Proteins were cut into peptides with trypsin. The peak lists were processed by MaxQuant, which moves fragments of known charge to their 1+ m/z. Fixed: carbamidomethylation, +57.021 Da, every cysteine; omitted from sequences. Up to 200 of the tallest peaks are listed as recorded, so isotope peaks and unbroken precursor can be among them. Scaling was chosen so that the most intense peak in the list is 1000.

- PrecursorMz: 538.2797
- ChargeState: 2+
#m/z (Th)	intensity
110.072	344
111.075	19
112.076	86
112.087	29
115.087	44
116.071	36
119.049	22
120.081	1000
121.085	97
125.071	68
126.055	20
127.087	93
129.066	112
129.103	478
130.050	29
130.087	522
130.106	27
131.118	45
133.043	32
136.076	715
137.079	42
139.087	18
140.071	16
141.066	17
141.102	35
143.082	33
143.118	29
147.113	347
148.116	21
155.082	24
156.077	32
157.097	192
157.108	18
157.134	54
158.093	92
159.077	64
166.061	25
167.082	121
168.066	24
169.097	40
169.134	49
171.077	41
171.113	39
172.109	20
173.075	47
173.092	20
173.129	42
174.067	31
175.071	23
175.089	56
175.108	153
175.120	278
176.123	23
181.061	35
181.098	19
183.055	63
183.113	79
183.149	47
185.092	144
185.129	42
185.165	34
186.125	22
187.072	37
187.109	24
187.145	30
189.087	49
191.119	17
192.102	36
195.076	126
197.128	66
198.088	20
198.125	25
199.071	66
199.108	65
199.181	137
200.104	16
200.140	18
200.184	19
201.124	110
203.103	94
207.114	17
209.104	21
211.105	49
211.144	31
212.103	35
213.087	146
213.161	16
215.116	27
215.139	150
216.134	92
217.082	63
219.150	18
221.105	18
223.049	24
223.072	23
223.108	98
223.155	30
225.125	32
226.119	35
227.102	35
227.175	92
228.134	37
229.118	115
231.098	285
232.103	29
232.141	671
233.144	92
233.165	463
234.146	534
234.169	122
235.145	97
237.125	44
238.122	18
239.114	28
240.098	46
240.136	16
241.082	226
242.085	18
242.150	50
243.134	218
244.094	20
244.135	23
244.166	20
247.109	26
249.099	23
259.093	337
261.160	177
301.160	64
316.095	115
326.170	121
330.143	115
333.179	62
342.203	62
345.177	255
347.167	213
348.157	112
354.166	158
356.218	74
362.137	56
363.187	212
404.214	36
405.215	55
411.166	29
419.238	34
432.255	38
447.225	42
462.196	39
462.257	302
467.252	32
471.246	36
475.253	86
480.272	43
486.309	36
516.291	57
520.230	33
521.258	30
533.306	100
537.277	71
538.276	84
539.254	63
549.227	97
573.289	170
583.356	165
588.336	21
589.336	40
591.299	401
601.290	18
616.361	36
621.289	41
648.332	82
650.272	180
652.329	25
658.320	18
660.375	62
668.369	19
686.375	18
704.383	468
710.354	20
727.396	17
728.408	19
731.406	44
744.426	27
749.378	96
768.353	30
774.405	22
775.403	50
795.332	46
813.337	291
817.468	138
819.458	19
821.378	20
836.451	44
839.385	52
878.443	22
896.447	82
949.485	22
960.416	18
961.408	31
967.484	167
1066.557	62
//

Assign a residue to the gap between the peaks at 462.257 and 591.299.
Peak-to-peak difference 129.042; matches glutamate (E), residue mass 129.043.

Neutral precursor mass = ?
That works out to 1074.545 Da: (m/z − 1.00728) × 2.

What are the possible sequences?
EEILEVESK 99%

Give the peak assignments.
129.10 -> y1-H2O, 130.09 -> y1-NH3, 130.11 -> y1-H2O 13C, 147.11 -> y1, 148.12 -> y1 13C, 216.13 -> y2-H2O, 231.10 -> a2, 232.10 -> a2 13C, 234.15 -> y2, 241.08 -> b2-H2O, 242.09 -> b2-H2O 13C, 259.09 -> b2, 342.20 -> int. LEV, 345.18 -> y3-H2O, 354.17 -> b3-H2O, 356.22 -> int. EIL, 363.19 -> y3, 462.26 -> y4, 467.25 -> b4-H2O, 471.25 -> int. LEVE, 538.28 -> parent++, 573.29 -> y5-H2O, 591.30 -> y5, 686.38 -> y6-H2O, 704.38 -> y6, 817.47 -> y7

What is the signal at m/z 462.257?
For m/z 462.257, the assignment is y4: the last 4 residues (VESK), charge 1+.

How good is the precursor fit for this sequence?
The calculated m/z is 538.2795, so the error is +0.3 ppm.

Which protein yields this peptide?
Mitochondrial proton/calcium exchanger protein (LOC118276261, A0A2H1VBJ8, Spodoptera frugiperda), residues 682 to 690; it is shared, with other genes numbering 1.